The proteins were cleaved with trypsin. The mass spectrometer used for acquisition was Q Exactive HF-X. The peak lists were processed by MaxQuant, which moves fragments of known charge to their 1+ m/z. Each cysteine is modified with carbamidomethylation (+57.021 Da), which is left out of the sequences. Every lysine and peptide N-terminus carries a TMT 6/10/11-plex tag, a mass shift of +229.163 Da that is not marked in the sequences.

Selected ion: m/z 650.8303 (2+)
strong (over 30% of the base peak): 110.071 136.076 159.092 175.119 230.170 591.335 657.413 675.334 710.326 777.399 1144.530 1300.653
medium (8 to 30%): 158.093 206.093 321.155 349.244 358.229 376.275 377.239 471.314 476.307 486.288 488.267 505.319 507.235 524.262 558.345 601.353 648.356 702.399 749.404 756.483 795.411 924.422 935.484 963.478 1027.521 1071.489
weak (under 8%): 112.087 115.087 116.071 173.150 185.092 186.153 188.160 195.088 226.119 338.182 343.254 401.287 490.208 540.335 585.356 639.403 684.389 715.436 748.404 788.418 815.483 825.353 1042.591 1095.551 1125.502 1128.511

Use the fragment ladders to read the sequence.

Precursor m/z 650.8303, charge 2+, neutral mass 1299.646 Da.

y fragments, read from the C-terminus, starting with one water and one proton (19.018):
y1 175.119: +156.101 = R
y2 338.182: +163.063 = Y
y3 524.262: +186.080 = W
y? 710.326: +186.064 = a gap consistent with W, or A + D, or E + G
y? 825.353: +115.027 = D
y? 924.422: +99.069 = V
MH+ - last y ion: 376.23 = F with the terminal +229.16

Reading the b ions from the N-terminus, with a proton (1.007) as the start:
b1 377.239: +376.232 = F with the terminal +229.16
b2 476.307: +99.068 = V
b3 591.335: +115.028 = D
b4 648.356: +57.021 = G
b5 777.399: +129.043 = E
b6 963.478: +186.079 = W
Spacing between the final b ion and MH+ minus water: 319.16 = a gap consistent with R + Y

Record: peptide FVDGEWYR, matched; mass 1299.645 Da, calculated.

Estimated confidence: confident, 99%
Fragment ions: 112.087: imm(R-NH3) | 136.076: imm(Y) | 158.093: y1-NH3 | 159.092: imm(W) | 175.119: y1 | 230.170: intact tag | 321.155: y2-NH3 | 338.182: y2 | 349.244: a1 | 377.239: b1 | 476.307: b2 | 507.235: y3-NH3 | 524.262: y3 | 591.335: b3 | 648.356: b4 | 710.326: y5 | 749.404: a5 | 777.399: b5 | 825.353: y6 | 924.422: y7 | 935.484: a6 | 963.478: b6 | 1300.653: prec